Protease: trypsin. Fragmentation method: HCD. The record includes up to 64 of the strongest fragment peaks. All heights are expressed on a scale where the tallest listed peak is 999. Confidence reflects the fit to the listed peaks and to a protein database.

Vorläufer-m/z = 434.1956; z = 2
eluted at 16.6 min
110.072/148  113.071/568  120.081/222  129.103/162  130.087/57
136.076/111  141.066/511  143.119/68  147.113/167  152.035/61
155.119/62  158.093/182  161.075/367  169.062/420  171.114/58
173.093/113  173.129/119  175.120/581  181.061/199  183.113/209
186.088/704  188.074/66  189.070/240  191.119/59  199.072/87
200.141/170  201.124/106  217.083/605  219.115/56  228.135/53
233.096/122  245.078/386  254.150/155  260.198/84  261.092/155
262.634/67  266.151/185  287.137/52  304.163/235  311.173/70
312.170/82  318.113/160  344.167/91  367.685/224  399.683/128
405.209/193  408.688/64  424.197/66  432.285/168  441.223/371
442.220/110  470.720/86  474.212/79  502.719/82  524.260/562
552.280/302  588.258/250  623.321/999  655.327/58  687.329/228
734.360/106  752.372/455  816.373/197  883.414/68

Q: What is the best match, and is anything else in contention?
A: DEAFTER, probability 99%

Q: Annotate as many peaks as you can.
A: 175.120 -> y1 | 304.163 -> y2 | 405.209 -> y3 | 552.280 -> y4 | 623.321 -> y5 | 245.078 -> b2 | 158.093 -> y1-NH3 | 287.137 -> y2-NH3 | 217.083 -> a2 | 120.081 -> imm(F)

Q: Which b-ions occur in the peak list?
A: b2.

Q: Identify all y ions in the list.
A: y1, y2, y3, y4 and y5.